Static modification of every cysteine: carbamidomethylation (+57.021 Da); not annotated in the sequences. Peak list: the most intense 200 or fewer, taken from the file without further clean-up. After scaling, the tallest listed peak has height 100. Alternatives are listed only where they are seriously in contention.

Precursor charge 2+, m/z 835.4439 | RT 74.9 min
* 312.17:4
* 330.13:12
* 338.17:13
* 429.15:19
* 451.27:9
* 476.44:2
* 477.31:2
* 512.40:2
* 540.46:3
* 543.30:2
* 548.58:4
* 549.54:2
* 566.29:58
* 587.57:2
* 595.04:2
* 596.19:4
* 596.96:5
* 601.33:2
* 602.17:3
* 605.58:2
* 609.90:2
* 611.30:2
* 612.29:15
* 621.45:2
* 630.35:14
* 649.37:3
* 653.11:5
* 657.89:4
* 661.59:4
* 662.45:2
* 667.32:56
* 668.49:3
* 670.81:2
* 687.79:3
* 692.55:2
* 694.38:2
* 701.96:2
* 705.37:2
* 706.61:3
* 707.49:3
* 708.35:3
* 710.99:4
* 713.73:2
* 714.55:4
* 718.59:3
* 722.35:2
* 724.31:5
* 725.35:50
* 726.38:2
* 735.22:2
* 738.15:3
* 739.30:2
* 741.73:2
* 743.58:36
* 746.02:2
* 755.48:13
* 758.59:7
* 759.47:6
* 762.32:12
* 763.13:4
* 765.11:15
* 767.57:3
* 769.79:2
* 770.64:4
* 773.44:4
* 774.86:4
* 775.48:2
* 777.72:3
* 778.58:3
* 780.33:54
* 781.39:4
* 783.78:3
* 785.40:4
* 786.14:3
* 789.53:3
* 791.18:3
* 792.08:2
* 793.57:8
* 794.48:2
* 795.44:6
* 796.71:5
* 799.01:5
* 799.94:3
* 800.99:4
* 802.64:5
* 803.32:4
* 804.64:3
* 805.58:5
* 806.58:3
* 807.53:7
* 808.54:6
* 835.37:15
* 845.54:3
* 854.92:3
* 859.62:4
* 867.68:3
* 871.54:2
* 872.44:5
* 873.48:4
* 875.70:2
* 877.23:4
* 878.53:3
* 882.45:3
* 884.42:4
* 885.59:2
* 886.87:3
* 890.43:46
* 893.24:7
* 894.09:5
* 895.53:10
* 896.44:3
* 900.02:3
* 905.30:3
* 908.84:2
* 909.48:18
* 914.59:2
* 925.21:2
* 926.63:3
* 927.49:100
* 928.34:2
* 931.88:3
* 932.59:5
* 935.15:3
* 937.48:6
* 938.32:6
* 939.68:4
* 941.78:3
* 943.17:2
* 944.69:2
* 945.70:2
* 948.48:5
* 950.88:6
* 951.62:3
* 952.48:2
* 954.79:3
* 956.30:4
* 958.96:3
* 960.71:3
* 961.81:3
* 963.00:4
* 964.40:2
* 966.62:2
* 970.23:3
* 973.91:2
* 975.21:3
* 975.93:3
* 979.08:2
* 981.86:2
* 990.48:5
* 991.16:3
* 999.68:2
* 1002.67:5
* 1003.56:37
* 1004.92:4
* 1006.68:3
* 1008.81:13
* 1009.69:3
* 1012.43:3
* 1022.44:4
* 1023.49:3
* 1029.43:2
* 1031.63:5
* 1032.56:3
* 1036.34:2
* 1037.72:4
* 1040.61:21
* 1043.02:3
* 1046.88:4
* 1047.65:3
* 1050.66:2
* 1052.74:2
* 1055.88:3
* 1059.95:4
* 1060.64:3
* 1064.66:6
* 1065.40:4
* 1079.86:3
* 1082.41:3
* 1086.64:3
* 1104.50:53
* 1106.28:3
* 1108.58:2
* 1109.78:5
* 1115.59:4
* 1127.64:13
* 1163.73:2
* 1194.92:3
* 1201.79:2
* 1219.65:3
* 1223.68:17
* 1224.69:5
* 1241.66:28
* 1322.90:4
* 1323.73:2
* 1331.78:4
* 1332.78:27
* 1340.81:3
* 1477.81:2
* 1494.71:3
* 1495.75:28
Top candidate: (fo)-STLVNSLFLTDLYR
Confidence: fairly confident
Formula: C76H120N18O24
Calculated mass: 1668.8723 Da
Precursor error: +0.6 ppm
Bond coverage: 11 of 13
Neutral mass: 1668.873 Da
Order not fixed by the main ion series: S1-L3
Matched peaks: 312.17 [b3-H2O+]; 330.13 [b3+]; 338.17 [y2+]; 429.15 [b4+]; 451.27 [y3+]; 543.30 [b5+]; 566.29 [y4+]; 612.29 [b6-H2O+]; 630.35 [b6+]; 649.37 [y5-H2O+]; 667.32 [y5+]; 668.49 [y5+ iso1]; 725.35 [b7-H2O+]; 743.58 [b7+]; 762.32 [y6-H2O+]; 763.13 [y6-H2O+ iso1]; 780.33 [y6+]; 781.39 [y6+ iso1]; 872.44 [b8-H2O+]; 890.43 [b8+]; 909.48 [y7-H2O+]; 927.49 [y7+]; 928.34 [y7+ iso1]; 1003.56 [b9+]; 1040.61 [y8+]; 1104.50 [b10+]; 1127.64 [y9+]; 1219.65 [b11+]; 1223.68 [y10-H2O+]; 1241.66 [y10+]; 1332.78 [b12+]; 1340.81 [y11+]; 1495.75 [b13+]

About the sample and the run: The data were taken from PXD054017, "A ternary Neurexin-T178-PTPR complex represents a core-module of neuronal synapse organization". The study covers Mus musculus and Rattus norvegicus. The sample: material: brain membrane fraction; treatment: affinity purification with anti-TAFA2; method: Orbitrap Elite, CID top10. Protein digestion was performed with trypsin. Tandem mass spectra were obtained by CID. Fragment m/z values are accurate only to about 0.5.